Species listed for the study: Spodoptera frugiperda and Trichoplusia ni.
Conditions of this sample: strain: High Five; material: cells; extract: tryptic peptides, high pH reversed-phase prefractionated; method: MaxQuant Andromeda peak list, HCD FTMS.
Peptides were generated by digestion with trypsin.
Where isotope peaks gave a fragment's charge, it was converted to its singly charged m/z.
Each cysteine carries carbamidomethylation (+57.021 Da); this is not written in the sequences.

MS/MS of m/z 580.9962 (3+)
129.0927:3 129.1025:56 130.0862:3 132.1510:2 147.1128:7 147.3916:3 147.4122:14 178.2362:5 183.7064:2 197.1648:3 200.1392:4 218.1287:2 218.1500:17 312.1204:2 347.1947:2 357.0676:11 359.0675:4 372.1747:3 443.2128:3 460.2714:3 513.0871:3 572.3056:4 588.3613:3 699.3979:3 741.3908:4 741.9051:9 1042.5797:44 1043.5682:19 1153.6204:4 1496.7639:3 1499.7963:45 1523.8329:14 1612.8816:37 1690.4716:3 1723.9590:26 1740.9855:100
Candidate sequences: {"KIEEAKPEEVKIEAK": "99%"}
PTMs: none; Matched intensity: 74%; Backbone bonds with an ion: 7 of 14; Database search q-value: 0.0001; Source protein: Neurofilament heavy polypeptide-like (LOC113499990, A0A7E5W7G3); Position in protein: 201-215; Species: Trichoplusia ni
Ions assigned: 129.10 y1-18, 130.09 y1-17, 147.11 y1, 200.14 y2-18, 218.15 y2, 347.19 y3, 372.17 internal IEE, 443.21 internal IEEA, 699.40 b6, 741.39 y13-18(2+), 1042.58 y9, 1153.62 b10, 1499.80 y13, 1523.83 b13, 1612.88 y14, 1740.99 prec